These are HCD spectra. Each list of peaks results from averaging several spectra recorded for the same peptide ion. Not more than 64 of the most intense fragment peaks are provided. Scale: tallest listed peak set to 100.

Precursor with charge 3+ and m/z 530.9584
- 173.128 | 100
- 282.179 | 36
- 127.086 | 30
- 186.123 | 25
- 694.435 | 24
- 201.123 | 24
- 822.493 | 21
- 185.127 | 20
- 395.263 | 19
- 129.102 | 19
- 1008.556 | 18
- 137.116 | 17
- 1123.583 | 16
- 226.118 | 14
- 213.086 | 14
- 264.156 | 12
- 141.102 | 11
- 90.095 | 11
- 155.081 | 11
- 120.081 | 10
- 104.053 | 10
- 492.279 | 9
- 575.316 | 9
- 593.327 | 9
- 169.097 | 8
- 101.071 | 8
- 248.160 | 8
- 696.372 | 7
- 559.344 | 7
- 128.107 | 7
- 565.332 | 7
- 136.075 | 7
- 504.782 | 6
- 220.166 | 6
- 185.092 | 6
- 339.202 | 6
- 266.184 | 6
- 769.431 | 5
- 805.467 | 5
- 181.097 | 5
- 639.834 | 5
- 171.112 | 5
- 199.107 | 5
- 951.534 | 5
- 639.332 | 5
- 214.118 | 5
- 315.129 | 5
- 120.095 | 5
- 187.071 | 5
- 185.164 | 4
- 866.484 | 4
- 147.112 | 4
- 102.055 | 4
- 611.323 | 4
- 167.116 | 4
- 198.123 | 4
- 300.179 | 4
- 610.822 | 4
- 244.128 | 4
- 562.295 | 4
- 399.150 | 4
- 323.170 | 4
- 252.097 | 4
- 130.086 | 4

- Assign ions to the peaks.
  y1 +R[Label:13C(6)15N(4)]: 185.127
y2 +P: 282.179
y3 +L: 395.263
y5 +YK[Label:13C(6)15N(2)]: 694.435
y6 +Q: 822.493
y7 +E: 951.534
y8 +G: 1008.556
y8 2+: 504.782
y9 +D: 1123.583
y9 2+: 562.295
y10 2+ +P: 610.822
y11 2+ +G: 639.332
b2 +SL: 201.123
y1-H2O: 167.116
y6-NH3: 805.467
a2: 173.128
internal GP-CO: 127.086
internal GP: 155.081
internal IG: 171.112
internal PD-CO: 185.092
internal GE: 187.071
internal PD: 213.086
internal YK[Label:13C(6)15N(2)]: 300.179
internal GEQ: 315.129
internal PDGE: 399.150
Imm-Q: 101.071
Imm-E: 102.055
Imm-Y: 136.075
y10 2+ 13C: 611.323
y11 2+ 13C: 639.834

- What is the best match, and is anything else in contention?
  SLIGPDGEQYK[Label:13C(6)15N(2)]LPR[Label:13C(6)15N(4)]
Match probability: 99%
Runners-up: -

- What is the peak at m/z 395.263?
  You are looking at y3 at m/z 395.263, which corresponds to the last 3 residues (LPR), charge 1+.

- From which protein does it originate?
  Aerobic respiration control protein ArcA (arcA, P0A9Q1), residues 150 to 163.

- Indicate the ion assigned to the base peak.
  The signal at m/z 173.128 is annotated a2: the first 2 residues (SL), charge 1+, minus CO.